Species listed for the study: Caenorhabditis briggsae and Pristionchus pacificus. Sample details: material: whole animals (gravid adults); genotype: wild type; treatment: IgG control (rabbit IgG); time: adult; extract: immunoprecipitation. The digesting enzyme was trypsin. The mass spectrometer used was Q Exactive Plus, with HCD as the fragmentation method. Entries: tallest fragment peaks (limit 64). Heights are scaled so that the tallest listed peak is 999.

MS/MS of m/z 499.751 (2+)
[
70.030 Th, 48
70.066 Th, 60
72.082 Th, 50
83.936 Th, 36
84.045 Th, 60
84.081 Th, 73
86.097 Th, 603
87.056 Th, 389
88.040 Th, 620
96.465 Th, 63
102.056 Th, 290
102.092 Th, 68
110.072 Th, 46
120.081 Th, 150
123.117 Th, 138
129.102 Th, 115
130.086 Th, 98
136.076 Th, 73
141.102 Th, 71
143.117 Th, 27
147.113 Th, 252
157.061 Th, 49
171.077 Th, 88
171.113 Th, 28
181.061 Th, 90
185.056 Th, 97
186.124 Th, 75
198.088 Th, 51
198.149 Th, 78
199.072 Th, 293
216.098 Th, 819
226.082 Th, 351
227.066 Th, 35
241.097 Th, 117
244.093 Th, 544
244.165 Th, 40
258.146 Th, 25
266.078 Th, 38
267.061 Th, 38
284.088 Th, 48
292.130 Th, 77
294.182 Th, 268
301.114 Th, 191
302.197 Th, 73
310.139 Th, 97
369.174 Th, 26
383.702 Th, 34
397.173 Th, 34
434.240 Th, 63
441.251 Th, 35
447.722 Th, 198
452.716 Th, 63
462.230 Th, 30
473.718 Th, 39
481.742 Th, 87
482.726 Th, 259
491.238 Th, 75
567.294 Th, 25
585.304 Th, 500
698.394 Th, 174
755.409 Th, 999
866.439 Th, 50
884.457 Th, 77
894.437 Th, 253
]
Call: NEGLSGFFK
Confidence in the match: 99%
Lower-ranked matches: none found
Modified residues: none
Formula: C46H67N11O14
Theoretical neutral mass: 997.4869 Da
Fragment annotation: 84.045 immonium E-H2O, 84.081 immonium K-NH3, 86.097 immonium L/I, 87.056 a1, 102.056 immonium E, 120.081 immonium F, 129.102 y1-H2O, 130.086 y1-NH3, 143.117 GL-CO internal, 147.113 y1, 171.113 GL internal, 216.098 a2, 226.082 b2-H2O, 227.066 b2-NH3, 244.093 b2, 258.146 GLS internal, 284.088 b3-NH3, 292.130 SGF internal, 294.182 y2, 301.114 b3, 397.173 b4-NH3, 441.251 y3, 491.238 prec-NH3^2, 567.294 y5-H2O, 585.304 y5, 698.394 y6, 755.409 y7, 866.439 y8-H2O, 884.457 y8